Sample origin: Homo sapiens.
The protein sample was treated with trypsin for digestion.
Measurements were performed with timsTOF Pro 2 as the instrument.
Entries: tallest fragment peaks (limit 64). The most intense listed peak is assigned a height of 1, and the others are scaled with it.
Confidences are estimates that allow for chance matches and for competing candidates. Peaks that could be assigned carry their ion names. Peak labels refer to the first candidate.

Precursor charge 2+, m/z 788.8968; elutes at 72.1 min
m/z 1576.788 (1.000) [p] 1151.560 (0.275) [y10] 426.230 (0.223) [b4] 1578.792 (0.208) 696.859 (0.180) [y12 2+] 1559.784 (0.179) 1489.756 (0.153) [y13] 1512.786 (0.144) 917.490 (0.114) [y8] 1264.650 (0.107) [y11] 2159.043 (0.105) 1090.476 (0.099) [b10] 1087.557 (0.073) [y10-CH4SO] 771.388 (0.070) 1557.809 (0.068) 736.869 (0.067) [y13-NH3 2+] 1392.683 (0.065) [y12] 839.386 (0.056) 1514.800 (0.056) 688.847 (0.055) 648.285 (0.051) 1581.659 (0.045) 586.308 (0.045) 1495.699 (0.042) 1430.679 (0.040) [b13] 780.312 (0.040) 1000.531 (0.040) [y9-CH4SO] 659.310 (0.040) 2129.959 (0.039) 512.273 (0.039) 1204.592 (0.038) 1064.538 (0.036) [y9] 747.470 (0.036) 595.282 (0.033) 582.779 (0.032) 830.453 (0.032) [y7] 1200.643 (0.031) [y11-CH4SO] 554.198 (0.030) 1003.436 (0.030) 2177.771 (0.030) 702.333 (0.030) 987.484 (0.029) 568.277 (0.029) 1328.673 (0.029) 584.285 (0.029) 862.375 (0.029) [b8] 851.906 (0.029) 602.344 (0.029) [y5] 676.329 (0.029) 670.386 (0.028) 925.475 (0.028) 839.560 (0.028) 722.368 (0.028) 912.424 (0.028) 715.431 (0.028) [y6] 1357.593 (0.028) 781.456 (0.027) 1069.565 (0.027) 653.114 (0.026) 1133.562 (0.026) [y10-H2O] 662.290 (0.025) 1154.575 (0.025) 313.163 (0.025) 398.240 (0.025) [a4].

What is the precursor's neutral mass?
1575.779 Da. Working: subtract the proton mass 1.00728 from the m/z, then multiply by 2.

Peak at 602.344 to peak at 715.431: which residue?
The match is leucine or isoleucine (L/I): gap 113.087, residue mass 113.084.

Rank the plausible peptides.
SPQISM[+15.9949]SDIDLNLK 0.99

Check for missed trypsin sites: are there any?
None present.

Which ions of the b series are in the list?
b4, b8, b10 and b13.

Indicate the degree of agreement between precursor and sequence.
The calculated m/z equals 788.8980; accordingly, the error equals -1.5 ppm.

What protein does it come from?
Neuroblast differentiation-associated protein AHNAK (AHNAK, Q09666), residues 4516 to 4529.